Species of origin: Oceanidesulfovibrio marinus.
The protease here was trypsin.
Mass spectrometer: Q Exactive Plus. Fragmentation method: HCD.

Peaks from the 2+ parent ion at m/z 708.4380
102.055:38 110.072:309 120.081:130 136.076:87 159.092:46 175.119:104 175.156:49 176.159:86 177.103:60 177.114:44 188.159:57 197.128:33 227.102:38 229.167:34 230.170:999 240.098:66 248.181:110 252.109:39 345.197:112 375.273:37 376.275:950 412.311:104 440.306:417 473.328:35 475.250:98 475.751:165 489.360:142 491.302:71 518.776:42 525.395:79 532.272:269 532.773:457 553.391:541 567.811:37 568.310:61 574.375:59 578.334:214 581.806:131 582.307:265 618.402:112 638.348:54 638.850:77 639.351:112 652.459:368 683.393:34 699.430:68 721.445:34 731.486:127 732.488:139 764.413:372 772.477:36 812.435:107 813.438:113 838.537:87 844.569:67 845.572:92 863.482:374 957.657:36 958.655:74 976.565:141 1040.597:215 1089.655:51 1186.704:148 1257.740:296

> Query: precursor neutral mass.
Taking the proton mass 1.00728 off the m/z and then multiplying by 2 gives 1414.861 Da.

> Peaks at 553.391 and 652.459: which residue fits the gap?
It works out to 99.068, which fits valine (V) (residue mass 99.068).

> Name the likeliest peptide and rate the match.
(tmt)-PLIVWSDK(tmt) (0.99)

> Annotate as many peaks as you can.
376.28 [y1], 491.30 [y2], 578.33 [y3], 764.41 [y4], 863.48 [y5], 976.57 [y6], 1089.66 [y7], 440.31 [b2], 553.39 [b3], 652.46 [b4], 838.54 [b5], 1040.60 [b7], 412.31 [a2], 525.40 [a3], 699.43 [precursor-18^2+], 159.09 [immonium W], 230.17 [tag ion]

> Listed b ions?
b2, b3, b4, b5 and b7.

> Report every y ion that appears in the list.
y1, y2, y3, y4, y5, y6 and y7.

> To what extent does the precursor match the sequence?
The theoretical value, m/z 708.4368, yields a relative error of +1.7 ppm.